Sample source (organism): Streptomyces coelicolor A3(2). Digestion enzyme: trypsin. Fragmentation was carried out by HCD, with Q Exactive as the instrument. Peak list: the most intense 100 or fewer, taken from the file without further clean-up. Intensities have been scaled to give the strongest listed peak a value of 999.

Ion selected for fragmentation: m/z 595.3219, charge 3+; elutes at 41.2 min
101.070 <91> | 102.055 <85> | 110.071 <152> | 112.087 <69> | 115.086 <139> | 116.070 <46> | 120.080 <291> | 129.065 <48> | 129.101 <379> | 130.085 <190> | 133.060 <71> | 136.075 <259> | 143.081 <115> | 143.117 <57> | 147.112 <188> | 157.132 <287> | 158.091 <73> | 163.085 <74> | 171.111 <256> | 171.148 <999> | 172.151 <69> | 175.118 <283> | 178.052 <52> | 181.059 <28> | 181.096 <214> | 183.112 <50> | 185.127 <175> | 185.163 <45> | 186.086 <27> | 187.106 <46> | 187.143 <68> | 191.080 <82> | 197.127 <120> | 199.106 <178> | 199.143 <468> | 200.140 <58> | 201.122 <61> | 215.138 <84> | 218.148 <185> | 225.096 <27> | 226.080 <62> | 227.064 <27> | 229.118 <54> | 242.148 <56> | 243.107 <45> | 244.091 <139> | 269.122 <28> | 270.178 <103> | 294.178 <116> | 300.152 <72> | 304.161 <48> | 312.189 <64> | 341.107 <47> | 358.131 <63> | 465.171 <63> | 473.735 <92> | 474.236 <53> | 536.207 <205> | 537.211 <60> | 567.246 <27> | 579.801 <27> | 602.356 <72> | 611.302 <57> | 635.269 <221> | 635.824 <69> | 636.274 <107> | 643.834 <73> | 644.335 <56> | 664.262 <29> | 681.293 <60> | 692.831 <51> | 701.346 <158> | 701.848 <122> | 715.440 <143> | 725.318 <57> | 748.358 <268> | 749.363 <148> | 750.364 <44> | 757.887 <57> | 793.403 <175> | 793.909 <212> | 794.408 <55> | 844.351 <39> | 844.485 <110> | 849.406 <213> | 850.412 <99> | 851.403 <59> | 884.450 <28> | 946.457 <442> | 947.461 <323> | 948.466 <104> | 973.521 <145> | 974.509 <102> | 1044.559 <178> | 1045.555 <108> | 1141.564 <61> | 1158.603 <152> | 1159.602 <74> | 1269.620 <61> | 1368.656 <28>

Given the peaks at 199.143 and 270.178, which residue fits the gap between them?
With a residue mass of 71.037, alanine (A) matches the gap of 71.035.

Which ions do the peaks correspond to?
imm. Q (101.070) | imm. E (102.055) | imm. R-17 (112.087) | y1-18 (129.101) | y1-17 (130.085) | y1 (147.112) | a2 (171.148) | a2 iso1 (172.151) | b2 (199.143) | y2-18 (200.140) | y2-17 (201.122) | y2 (218.148) | b3 (270.178) | int. ALD (300.152) | int. DQN (358.131) | y10^2 (579.801) | y5 (602.356) | y11^2 (643.834) | y11^2 iso1 (644.335) | y12-17^2 (692.831) | y12^2 (701.346) | y12^2 iso1 (701.848) | y6 (715.440) | y13^2 (757.887) | y14^2 (793.403) | y14^2 iso1 (793.909) | y14^2 iso2 (794.408) | y7 (844.485) | y8 (973.521) | y9 (1044.559) | y9 iso1 (1045.555) | y10-17 (1141.564) | y10 (1158.603) | y10 iso1 (1159.602) | y11-17 (1269.620)

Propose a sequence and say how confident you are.
1. VVALDQNAEEIREVAK [99%]

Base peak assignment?
It is a2 at m/z 171.148: the first 2 residues (VV), charge 1+, minus CO.

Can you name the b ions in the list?
b2 and b3.

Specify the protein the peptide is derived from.
Methyltransferase (SCO2317, Q9KXK3), residues 38 to 53.